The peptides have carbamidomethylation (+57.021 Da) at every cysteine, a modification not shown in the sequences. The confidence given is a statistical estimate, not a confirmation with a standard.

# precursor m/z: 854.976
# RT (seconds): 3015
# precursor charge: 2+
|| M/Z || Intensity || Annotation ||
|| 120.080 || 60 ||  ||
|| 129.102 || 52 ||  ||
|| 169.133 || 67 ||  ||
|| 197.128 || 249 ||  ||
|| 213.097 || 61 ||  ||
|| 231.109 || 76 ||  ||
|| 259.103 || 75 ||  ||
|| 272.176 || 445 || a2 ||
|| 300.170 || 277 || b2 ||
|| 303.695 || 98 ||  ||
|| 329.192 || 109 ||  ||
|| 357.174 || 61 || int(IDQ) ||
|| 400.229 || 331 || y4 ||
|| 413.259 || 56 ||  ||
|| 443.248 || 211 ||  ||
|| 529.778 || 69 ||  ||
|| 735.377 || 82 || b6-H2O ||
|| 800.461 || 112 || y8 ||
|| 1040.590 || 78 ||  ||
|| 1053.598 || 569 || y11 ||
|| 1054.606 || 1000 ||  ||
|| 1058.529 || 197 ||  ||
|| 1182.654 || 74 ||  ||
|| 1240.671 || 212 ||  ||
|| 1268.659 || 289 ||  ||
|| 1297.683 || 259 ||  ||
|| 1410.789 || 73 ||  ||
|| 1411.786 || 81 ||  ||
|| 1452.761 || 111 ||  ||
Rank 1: WIIDQPGVSTVIPGAR
Probability correct: 90%
Close rivals: -
Chemical formula: C78H125N21O22
Monoisotopic mass: 1707.9308 Da
Matched intensity: 35%
Bonds covered: 4 of 15
Species: Amycolatopsis mediterranei
Neutral mass: 1707.937 Da
Stretches of unproven order: W1-I2, I3-Q5, P6-V8, S9-I12, P13-R16

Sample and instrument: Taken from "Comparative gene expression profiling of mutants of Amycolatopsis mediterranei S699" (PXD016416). Sample from Amycolatopsis mediterranei S699. Proteins were digested with trypsin. These spectra were measured on Q Exactive.